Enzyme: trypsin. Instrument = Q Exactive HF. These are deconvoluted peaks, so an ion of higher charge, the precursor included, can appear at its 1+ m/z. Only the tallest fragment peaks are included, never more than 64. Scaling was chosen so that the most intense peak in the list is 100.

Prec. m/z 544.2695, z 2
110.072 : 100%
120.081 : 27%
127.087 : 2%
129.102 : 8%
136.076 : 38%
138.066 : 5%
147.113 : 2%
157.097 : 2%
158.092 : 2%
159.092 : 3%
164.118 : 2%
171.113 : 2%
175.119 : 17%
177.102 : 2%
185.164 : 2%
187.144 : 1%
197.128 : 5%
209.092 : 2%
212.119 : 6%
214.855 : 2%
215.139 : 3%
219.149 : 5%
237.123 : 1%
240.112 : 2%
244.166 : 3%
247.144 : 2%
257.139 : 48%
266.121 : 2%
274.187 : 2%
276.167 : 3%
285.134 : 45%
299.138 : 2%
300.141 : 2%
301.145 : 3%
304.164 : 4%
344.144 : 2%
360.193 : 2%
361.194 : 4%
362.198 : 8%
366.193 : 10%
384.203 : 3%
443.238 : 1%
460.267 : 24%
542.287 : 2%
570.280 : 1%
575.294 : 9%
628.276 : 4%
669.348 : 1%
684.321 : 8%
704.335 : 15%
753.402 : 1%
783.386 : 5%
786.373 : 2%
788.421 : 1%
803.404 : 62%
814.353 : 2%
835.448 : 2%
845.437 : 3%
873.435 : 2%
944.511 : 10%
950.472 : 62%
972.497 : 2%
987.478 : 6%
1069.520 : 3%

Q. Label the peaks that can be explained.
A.
110.072: imm. H
120.081: imm. F
158.092: y1-NH3
159.092: imm. W
175.119: y1
219.149: internal FV-CO
247.144: internal FV
257.139: a2
274.187: y2
285.134: b2
344.144: internal VED
366.193: b3-H2O
384.203: b3
443.238: y3-NH3
460.267: y3
575.294: y4
628.276: b5
704.335: y5
786.373: y6-NH3
803.404: y6
814.353: b6
950.472: y7

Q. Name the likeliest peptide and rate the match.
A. HFVEDWVR
How sure: very high

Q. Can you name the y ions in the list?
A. y1, y2, y3, y4, y5, y6 and y7.

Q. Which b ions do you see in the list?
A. b2, b3, b5 and b6.

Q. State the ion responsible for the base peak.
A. What appears at m/z 110.072 is imm. H, namely the immonium ion of histidine.